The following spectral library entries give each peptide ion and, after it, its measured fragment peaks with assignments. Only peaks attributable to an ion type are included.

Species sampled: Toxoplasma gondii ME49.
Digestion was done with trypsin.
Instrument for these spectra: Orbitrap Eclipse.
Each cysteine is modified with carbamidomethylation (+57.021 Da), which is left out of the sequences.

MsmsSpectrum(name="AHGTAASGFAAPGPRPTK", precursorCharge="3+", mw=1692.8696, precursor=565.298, mass=np.array([120.080, 181.108, 209.103, 266.124, 318.149, 327.154, 367.719, 376.724, 391.681, 400.688, 408.237, 412.243, 427.201, 436.207, 438.208, 509.247, 596.280, 598.367, 635.290, 653.300, 655.388, 735.416, 743.393, 752.441, 772.371, 782.354, 800.368, 823.477, 843.410, 853.393, 871.404, 894.515, 942.442, 1098.605, 1185.637]), I=np.array([237, 29, 112, 22, 44, 28, 21, 360, 26, 78, 32, 57, 20, 37, 22, 48, 30, 86, 98, 299, 141, 38, 69, 999, 41, 42, 283, 172, 20, 35, 188, 115, 76, 32, 32]), annotation=["F immonium", "a_2", "b_2", "b_3", "b_8-18^2", "b_8^2", "y_7-18^2", "y_7^2", "b_9-18^2", "b_9^2", "internal-PGPR", "y_8^2", "b_10-18^2", "b_10^2", "b_5", "b_6", "b_7", "y_5", "b_8-18", "b_8", "y_6", "y_7-17", "y_16^2", "y_7", "a_9", "b_9-18", "b_9", "y_8", "a_10", "b_10-18", "b_10", "y_9", "b_11", "y_11", "y_12"])
Reliability: 99%

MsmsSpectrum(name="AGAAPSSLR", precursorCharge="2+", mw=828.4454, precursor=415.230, mass=np.array([86.096, 101.071, 112.087, 115.087, 129.065, 143.081, 158.092, 175.119, 183.112, 200.103, 201.123, 280.164, 462.268, 542.291, 559.320, 630.357, 701.391, 758.415]), I=np.array([320, 154, 73, 76, 250, 54, 97, 453, 328, 527, 227, 328, 161, 68, 999, 203, 103, 74]), annotation=["L/I immonium", "a_2", "R-17 immonium", "internal-AA-28", "b_2", "internal-AA", "y_1-17", "y_1", "internal-SL-18", "b_3", "internal-SL", "y_5^2", "y_4", "y_5-17", "y_5", "y_6", "y_7", "y_8"])
Reliability: 99%